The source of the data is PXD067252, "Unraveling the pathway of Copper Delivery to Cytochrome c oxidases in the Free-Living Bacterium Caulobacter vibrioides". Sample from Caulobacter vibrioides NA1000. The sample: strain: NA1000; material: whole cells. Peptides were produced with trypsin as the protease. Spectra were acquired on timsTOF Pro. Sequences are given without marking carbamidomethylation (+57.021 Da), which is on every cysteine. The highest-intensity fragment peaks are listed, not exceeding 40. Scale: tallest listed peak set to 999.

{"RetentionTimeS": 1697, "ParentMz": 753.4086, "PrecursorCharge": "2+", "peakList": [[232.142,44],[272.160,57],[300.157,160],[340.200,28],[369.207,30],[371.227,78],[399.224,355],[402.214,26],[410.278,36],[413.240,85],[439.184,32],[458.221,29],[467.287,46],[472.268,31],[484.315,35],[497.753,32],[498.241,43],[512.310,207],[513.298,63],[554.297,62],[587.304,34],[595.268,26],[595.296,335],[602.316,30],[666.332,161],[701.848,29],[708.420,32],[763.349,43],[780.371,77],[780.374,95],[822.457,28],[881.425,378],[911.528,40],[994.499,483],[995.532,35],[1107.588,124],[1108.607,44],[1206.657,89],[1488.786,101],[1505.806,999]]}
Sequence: AEVVILTNAPEHGR
Est. probability: 0.99
Modifications: none; Calculated monoisotopic mass: 1504.7998 Da; Precursor mass error: +1.9 ppm; Bond coverage: 9 of 13; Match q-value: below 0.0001; Source protein: HAD family hydrolase (CCNA_02548, A0A0H3CA24); Protein positions: 103-116; Residues whose order the peaks leave open: A1-V3, E11-H12, G13-R14
Assignments:
ion	m/z
y(2)	232.14
y(4)	498.24
y(5)	595.30
y(6)	666.33
y(7)	780.37
y(8)	881.43
y(9)	994.50
y(9)++	497.75
y(10)	1107.59
y(10)++	554.30
y(11)	1206.66
b(3)	300.16
b(4)	399.22
b(5)	512.31
b(9)	911.53
y(7)-NH3	763.35
b(7)-H2O	708.42
a(3)	272.16
a(4)	371.23
a(5)	484.32
parent	1505.81